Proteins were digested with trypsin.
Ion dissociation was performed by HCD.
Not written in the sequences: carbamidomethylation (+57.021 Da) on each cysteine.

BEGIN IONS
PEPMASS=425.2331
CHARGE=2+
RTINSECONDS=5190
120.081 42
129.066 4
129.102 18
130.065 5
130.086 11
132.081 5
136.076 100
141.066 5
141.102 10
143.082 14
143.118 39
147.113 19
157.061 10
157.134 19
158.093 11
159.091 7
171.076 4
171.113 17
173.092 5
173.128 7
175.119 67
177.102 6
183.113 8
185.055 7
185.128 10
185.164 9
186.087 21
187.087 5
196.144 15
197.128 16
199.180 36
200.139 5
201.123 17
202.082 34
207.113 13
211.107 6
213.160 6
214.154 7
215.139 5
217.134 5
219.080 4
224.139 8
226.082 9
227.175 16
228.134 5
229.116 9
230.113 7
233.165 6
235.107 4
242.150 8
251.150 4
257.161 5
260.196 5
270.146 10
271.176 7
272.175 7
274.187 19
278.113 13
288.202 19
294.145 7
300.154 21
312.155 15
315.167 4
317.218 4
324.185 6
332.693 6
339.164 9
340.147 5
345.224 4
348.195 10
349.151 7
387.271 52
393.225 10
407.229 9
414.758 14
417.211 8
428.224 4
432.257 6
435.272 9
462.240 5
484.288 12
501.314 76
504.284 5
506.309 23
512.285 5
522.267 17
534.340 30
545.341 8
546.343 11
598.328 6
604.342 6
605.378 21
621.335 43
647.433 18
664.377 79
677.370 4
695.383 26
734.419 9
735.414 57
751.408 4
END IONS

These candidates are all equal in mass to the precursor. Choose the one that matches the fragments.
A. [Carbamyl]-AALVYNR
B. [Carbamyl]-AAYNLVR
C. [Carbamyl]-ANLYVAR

B, sequence [Carbamyl]-AAYNLVR.

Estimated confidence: good
Fragment ions: y1 175.119, y2 274.187, y3 387.271, y4 501.314, y5 664.377, y5 2+ 332.693, y6 735.414, b2 186.087, b3 349.151, y2-NH3 257.161, y4-NH3 484.288, a2 158.093, imm(Y) 136.076